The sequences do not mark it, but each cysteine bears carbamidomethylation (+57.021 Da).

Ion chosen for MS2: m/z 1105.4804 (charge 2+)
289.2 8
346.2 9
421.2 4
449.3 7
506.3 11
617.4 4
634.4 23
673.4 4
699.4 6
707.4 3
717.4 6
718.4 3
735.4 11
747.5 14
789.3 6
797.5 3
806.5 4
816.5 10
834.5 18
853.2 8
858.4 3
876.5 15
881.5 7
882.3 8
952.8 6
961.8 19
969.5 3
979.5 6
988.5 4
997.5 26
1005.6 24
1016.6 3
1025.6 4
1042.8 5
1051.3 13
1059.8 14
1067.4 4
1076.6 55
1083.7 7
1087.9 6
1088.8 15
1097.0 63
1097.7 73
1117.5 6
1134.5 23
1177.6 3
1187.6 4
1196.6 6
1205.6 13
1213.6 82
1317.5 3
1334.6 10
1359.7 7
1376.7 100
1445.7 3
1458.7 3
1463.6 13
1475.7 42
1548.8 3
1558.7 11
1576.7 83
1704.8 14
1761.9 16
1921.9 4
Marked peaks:
| m/z | ion |
|---|---|
| 289.2 | b3 |
| 346.2 | y3 |
| 421.2 | a4 |
| 449.3 | b4 |
| 506.3 | y4 or b5 |
| 634.4 | y5 or b6 |
| 707.4 | a7 |
| 717.4 | b7-H2O |
| 735.4 | b7 |
| 747.5 | y6 |
| 806.5 | a8 |
| 816.5 | b8-H2O |
| 834.5 | b8 |
| 858.4 | y7-H2O |
| 876.5 | y7 |
| 881.5 | y15^2 |
| 961.8 | y16^2 |
| 969.5 | a9 |
| 979.5 | b9-H2O |
| 988.5 | y8-NH3 |
| 997.5 | b9 |
| 1005.6 | y8 |
| 1016.6 | y18-H2O^2 |
| 1025.6 | y18^2 |
| 1076.6 | y9 |
| 1097.0 | p-H2O^2 |
| 1117.5 | b10-NH3 |
| 1134.5 | b10 |
| 1177.6 | a11 |
| 1187.6 | b11-H2O |
| 1196.6 | y10-NH3 |
| 1205.6 | b11 |
| 1213.6 | y10 |
| 1317.5 | b12-NH3 |
| 1334.6 | b12 |
| 1359.7 | y11-NH3 |
| 1376.7 | y11 |
| 1445.7 | b13-H2O |
| 1458.7 | y12-NH3 |
| 1463.6 | b13 |
| 1475.7 | y12 |
| 1548.8 | a14 |
| 1558.7 | b14-H2O |
| 1576.7 | y13 |
| 1704.8 | b15 or y14 |
| 1761.9 | y15 |
| 1921.9 | y16 |
Candidate peptides:
* CGACGKTVYHAEEIQCNGR, secure
Modifications: only the fixed ones; Formula: C88H140N30O31S3; Theoretical neutral mass: 2208.9463 Da; Precursor mass error: -0.0 ppm; Backbone bonds with an ion: 12 of 18; Protein: Cysteine and glycine-rich protein 3 (CSRP3, A0A6J0SQ70); Taxon: Pogona vitticeps; Order taken from the database: G2-A3, G5-K6, I14-C16, N17-R19

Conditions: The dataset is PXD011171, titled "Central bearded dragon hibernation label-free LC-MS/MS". Organism of origin: Pogona vitticeps. The digest was prepared with trypsin. Instrument | Orbitrap Fusion Lumos. MS2 resolution: low (0.5 m/z tolerance).